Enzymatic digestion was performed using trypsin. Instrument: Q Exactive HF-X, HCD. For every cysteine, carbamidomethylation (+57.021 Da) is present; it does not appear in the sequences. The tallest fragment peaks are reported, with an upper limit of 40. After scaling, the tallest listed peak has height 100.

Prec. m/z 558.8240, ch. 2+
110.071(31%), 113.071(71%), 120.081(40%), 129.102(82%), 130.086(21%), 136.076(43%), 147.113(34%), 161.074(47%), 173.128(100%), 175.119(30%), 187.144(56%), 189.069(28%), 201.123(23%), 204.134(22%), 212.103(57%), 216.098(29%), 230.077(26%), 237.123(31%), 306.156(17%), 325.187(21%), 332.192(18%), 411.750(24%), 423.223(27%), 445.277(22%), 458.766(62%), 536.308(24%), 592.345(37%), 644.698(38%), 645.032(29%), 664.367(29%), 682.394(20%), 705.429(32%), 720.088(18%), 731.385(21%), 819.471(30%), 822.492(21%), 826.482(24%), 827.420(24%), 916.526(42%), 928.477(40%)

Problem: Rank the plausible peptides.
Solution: TVPNIFIQGK 99%

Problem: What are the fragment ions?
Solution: 120.081 -> Imm-F, 129.102 -> y1-18, 130.086 -> y1-17, 147.113 -> y1, 173.128 -> a2, 201.123 -> b2, 204.134 -> y2, 325.187 -> int(PNI), 332.192 -> y3, 445.277 -> y4, 458.766 -> y8^2, 592.345 -> y5, 705.429 -> y6, 819.471 -> y7, 916.526 -> y8

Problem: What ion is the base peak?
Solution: Identity of m/z 173.128: a2 - the first 2 residues (TV), charge 1+, minus CO.

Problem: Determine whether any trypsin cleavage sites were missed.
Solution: No missed sites.